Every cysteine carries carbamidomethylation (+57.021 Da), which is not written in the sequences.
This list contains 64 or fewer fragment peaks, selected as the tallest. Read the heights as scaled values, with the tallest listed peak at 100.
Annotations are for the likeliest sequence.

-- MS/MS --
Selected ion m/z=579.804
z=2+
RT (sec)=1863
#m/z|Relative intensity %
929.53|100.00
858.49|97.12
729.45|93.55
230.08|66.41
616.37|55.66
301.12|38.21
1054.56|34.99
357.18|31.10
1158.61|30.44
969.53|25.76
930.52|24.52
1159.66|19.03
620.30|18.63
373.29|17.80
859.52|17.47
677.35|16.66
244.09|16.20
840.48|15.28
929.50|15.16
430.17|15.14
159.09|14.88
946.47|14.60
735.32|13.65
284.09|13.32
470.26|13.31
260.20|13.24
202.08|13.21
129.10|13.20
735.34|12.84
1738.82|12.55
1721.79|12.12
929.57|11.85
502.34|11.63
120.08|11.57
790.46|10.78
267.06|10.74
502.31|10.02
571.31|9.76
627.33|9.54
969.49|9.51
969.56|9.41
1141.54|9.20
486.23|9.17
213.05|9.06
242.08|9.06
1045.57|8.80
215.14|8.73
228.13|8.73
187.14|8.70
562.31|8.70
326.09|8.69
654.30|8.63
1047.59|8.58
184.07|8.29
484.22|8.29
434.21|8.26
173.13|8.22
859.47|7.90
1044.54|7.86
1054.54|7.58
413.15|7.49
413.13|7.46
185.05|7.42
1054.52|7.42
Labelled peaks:
ion	m/z
y2 +LK	260.20
y3 +L	373.29
y5 +NE	616.37
y6 +L	729.45
y7 +E	858.49
y8 +A	929.53
b2 +ND	230.08
b3 +A	301.12
y1-H2O	129.10
y7-H2O	840.48
b2-NH3	213.05
b4-NH3	413.13
a2	202.08
parent	1158.61
internal NE	244.09
internal ELN	357.18
internal LNEL	470.26
Call: NDAELNELLK (very high, 99%)
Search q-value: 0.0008; Protein: Histone H2A (H2AFY2, A0A094ZKY5); Position in protein: 90-99; Measured neutral mass: 1157.593 Da; Order taken from the database: N1-D2, N6-E7, L9-K10

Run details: The sample is from Schistosoma haematobium. Adult/egg ES from 72 h serum-free Basch culture, tegument by freeze/thaw/vortex, SEA by urea/SDS lysis; OFFGEL fractionation (24 fractions) or in-solution trypsin digest; C18 nanoLC, TripleTOF 5600 DDA (IDA, top 20). Conditions of this sample: strain: Egyptian strain. Peptides were produced with trypsin as the protease. The data come from TripleTOF 5600.